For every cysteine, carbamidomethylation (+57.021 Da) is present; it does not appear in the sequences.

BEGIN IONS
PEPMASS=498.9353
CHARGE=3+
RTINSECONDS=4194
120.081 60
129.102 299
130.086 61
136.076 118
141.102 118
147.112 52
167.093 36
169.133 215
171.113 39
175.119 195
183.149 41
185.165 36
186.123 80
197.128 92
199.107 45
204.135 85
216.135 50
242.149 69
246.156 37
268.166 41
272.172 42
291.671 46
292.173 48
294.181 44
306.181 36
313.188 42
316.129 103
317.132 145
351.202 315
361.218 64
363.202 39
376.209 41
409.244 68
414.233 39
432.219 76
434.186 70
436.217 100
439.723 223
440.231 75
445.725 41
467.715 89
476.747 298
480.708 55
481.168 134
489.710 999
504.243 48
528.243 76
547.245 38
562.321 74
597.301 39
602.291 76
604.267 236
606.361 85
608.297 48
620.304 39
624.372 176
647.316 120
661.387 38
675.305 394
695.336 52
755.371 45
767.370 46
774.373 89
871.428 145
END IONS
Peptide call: SKPTPLPVAGDQER
Conf.: 0.99
Mass error: +0.2 ppm; Explained intensity: 27%; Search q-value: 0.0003
Annotated peaks:
175.119 → y(1)+
432.219 → y(3)+
547.245 → y(4)+
604.267 → y(5)+
675.305 → y(6)+
774.373 → y(7)+
871.428 → y(8)+
436.217 → y(8)++
216.135 → b(2)+
313.188 → b(3)+
414.233 → b(4)+
624.372 → b(6)+
361.218 → b(7)++
199.107 → b(2)-NH3+
606.361 → b(6)-H2O+
268.166 → internal-PVA
409.244 → internal-PTPL

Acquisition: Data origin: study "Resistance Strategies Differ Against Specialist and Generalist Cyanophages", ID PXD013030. Conditions of this sample: organism: Synechococcus; treatment: cyanophage infection. Digested with trypsin. The mass spectrometer used was Q Exactive, with HCD as the fragmentation method.